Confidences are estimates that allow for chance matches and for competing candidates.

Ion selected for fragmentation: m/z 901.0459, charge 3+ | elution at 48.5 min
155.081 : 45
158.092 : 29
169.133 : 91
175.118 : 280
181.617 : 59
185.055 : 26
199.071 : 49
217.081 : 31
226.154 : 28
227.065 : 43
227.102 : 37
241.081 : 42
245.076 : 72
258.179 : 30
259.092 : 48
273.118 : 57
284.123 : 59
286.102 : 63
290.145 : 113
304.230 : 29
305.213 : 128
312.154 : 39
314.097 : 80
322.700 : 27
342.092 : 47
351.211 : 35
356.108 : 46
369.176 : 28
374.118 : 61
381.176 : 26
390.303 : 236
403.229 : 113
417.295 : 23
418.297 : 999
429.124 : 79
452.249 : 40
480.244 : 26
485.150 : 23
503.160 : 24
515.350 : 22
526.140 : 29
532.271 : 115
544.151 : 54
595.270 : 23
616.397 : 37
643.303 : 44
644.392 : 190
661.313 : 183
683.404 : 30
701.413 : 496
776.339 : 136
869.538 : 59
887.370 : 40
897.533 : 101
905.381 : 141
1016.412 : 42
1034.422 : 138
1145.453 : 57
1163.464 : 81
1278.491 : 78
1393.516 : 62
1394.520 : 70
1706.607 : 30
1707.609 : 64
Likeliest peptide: [TMTpro]-LPEGPVDS[Phospho]EDDEEEDEEIDR (very strong, 99%)
Mods: a TMTpro tag on the N-terminus and phosphorylation on S8; Formula: C101[13C]7H167N24[15N]2O52P; Theoretical neutral mass: 2700.1136 Da; Explained intensity: 84%; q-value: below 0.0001; Taxon: Homo sapiens
Interpreted peaks: 155.081: int. GP, 158.092: y1-NH3, 175.118: y1, 217.081: int. ED-CO, 227.065: int. ED-H2O, 227.102: int. PE, 241.081: int. EE-H2O, 245.076: int. ED, 259.092: int. EE, 273.118: y2-NH3, 284.123: int. PEG, 290.145: y2, 305.213: whole tag, 312.154: int. PVD, 356.108: int. DEE-H2O, 369.176: int. GPVD, 374.118: int. DEE, 381.176: int. PEGP, 390.303: a1, 403.229: y3, 418.297: b1, 480.244: int. PEGPV, 503.160: int. DEEE, 515.350: b2, 532.271: y4, 595.270: int. PEGPVD, 616.397: a3, 643.303: y5-H2O, 644.392: b3, 661.313: y5, 683.404: b4-H2O, 701.413: b4, 776.339: y6, 869.538: a6, 887.370: y7-H2O, 897.533: b6, 905.381: y7, 1016.412: y8-H2O, 1034.422: y8, 1145.453: y9-H2O, 1163.464: y9, 1278.491: y10, 1393.516: y11, 1394.520: y11 isotope, 1706.607: y14-H3PO4

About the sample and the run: Sampled organism(s): Homo sapiens. The protease here was trypsin. Instrument: Orbitrap Eclipse, HCD.